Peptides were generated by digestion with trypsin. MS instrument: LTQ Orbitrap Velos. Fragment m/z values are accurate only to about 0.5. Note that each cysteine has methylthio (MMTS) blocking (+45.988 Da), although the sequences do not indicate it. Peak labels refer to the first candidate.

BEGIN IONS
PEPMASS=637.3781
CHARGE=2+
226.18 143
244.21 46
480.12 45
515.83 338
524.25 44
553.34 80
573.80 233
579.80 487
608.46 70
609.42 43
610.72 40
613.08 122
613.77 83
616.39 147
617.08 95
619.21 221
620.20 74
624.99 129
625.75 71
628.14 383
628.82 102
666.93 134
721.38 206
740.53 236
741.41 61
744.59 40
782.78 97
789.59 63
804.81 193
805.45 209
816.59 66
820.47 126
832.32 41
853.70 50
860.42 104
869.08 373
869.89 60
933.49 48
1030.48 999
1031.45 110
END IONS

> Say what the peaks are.
480.12: y4, 608.46: y5 +Q, 721.38: y6 +I, 820.47: y7 +V, 933.49: y8 +L, 1030.48: y9 +P, 515.83: y9++, 579.80: y10++ +K, 244.21: b2 +DK, 553.34: b5 +PLV, 226.18: b2-H2O, 628.14: parent-H2O++, 1031.45: y9 isotope

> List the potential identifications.
  DKPLVIQFSVK - 99%

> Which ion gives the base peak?
The peak at m/z 1030.48 is assigned to y9, which represents the last 9 residues (PLVIQFSVK), charge 1+.